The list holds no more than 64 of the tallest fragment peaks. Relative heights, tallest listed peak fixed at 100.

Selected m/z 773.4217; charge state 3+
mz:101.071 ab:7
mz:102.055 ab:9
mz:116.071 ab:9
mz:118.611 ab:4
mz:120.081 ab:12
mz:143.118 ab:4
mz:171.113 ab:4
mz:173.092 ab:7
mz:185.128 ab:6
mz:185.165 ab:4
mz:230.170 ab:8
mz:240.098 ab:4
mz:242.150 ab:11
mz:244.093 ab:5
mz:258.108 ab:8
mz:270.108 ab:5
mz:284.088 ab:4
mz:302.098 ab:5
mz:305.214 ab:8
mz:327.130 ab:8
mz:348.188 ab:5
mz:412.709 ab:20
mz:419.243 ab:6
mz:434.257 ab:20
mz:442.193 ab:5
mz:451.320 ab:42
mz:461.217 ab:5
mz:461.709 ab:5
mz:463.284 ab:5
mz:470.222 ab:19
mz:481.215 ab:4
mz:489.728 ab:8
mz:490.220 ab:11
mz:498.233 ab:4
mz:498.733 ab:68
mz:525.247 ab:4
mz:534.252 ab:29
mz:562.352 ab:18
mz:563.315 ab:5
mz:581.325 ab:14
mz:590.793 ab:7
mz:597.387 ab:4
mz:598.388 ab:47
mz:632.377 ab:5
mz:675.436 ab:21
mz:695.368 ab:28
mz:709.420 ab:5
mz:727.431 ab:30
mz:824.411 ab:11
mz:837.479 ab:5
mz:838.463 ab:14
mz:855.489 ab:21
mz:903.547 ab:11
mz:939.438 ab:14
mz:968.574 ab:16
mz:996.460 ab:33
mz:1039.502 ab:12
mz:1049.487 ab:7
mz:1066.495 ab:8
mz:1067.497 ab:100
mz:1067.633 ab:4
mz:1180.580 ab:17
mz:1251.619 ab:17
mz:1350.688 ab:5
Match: [+304.2071]-EFNEDGALAVLQQ[+0.9840]FK[+304.2071]
Confidence in the match: secure, 99%
Also possible: none found
Calculated mass: 2317.2451 Da; Explained intensity: 63%; Backbone bonds with an ion: 14 of 14; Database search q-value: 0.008; Source protein: Heterogeneous nuclear ribonucleoprotein Q (Syncrip, Q7TMK9); Protein positions: 67-81; Organism: Mus musculus
Interpreted peaks: 101.071 immonium Q | 102.055 immonium E | 120.081 immonium F | 143.118 int. AV-CO | 171.113 int. AV | 185.128 int. AL | 242.150 int. LQ | 244.093 int. NE | 258.108 int. QQ[+0.9840] | 284.088 int. EDG-H2O | 302.098 int. EDG | 305.214 tag ion | 434.257 b1+ | 451.320 y1+ | 563.315 b2-H2O+ | 581.325 b2+ | 598.388 y2+ | 695.368 b3+ | 709.420 y3-H2O+ | 727.431 y3+ | 824.411 b4+ | 837.479 y4-H2O+ | 838.463 y4-NH3+ | 855.489 y4+ | 939.438 b5+ | 968.574 y5+ | 996.460 b6+ | 1039.502 a7+ | 1049.487 b7-H2O+ | 1067.497 b7+ | 1067.633 y6+ | 1180.580 b8+ | 1251.619 b9+ | 1350.688 b10+

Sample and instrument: Biological source: Mus musculus. Sample conditions: material: hematopoietic progenitor cells; extract: total proteome; mixed genotypes: Csnk1a1 wild type, heterozygous floxed, haploinsufficient, E98V mutant; fraction: 28. Digestion: trypsin. Fragmentation: HCD; instrument: Orbitrap Exploris 480.